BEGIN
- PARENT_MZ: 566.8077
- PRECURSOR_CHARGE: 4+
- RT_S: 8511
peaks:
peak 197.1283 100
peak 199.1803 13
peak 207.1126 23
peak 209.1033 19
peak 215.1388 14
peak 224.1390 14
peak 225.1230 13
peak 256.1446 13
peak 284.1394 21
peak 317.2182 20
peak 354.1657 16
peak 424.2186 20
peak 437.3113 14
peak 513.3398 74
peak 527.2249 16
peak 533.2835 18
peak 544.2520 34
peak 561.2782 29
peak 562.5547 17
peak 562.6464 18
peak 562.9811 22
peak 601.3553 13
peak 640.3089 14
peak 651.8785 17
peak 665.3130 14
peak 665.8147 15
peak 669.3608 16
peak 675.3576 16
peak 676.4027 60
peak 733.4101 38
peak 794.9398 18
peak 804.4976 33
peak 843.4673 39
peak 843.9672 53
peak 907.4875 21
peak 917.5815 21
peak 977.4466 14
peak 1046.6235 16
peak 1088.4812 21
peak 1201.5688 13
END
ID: QLEAHPWENIEIKYPVGIK (confidence 90%)
Elemental formula: C106H162N26O29
Calculated monoisotopic mass: 2263.2001 Da
Mass error: +0.7 ppm
Protein match: 30S ribosomal protein S1 (rpsA, Q8KFN4)
Location: 252-270
Order not fixed by the main ion series: Q1-H5, W7-I10, P15-V16, G17-K19
Fragment assignments: 317.2182 is y3, 513.3398 is y5, 676.4027 is y6, 804.4976 is y7, 917.5815 is y8, 1046.6235 is y9, 794.9398 is y13^2+, 843.4673 is y14^2+, 562.6464 is y14^3+, 224.1390 is b2-H2O, 225.1230 is b2-NH3, 354.1657 is b3-NH3, 424.2186 is b4-H2O, 561.2782 is b5-H2O, 1088.4812 is b9-NH3, 544.2520 is b9-H2O^2+, 1201.5688 is b10-NH3, 665.3130 is b11-H2O^2+, 562.5547 is precursor-NH3^4+, 197.1283 is internal PV, 209.1033 is internal AH, 256.1446 is internal PW-CO, 284.1394 is internal PW, 527.2249 is internal PWEN, 640.3089 is internal PWENI, 562.9811 is y14^3+ 13C, 665.8147 is b11-H2O^2+ 13C, 843.9672 is y14^2+ 13C

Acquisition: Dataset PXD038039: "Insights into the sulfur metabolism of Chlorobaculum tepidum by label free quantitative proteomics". Taxonomy: Chlorobaculum tepidum TLS. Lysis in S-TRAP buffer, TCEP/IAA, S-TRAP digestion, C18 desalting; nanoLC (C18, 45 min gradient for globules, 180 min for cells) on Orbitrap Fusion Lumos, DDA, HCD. Sample conditions: material: whole cell lysate; time: 40 hours post incubation. The proteins were cleaved with trypsin. Method used for fragmentation: HCD.